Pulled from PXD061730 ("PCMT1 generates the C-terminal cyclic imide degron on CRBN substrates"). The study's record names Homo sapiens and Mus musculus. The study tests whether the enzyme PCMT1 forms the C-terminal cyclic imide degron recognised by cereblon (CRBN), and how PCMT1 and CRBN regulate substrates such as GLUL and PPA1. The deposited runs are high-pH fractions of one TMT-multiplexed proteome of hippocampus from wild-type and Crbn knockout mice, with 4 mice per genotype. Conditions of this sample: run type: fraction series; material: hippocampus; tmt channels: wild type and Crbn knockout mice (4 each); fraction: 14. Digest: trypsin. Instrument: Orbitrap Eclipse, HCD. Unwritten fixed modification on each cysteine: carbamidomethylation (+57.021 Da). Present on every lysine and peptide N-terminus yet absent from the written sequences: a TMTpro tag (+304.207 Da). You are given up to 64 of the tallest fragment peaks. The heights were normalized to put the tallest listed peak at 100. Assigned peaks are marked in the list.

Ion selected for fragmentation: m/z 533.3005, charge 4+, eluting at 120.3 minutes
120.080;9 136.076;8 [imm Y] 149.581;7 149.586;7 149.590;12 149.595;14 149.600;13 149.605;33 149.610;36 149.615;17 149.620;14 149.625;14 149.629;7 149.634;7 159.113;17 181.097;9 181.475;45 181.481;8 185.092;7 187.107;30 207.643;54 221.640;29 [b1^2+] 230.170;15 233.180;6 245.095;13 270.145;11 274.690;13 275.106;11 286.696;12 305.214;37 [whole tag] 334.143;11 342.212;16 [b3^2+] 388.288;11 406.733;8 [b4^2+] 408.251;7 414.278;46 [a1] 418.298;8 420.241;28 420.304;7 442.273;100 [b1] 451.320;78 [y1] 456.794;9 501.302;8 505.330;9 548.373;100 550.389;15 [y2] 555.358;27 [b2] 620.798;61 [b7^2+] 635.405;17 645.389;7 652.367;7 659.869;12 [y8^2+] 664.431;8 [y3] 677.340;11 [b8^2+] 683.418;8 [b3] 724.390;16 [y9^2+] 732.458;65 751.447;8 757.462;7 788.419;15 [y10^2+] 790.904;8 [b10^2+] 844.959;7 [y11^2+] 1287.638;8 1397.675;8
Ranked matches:
1. HLQEYQDLLNVK plus a sodium ion in place of a proton (+21.982 Da), site not determined 90%
Measured neutral mass: 2129.173 Da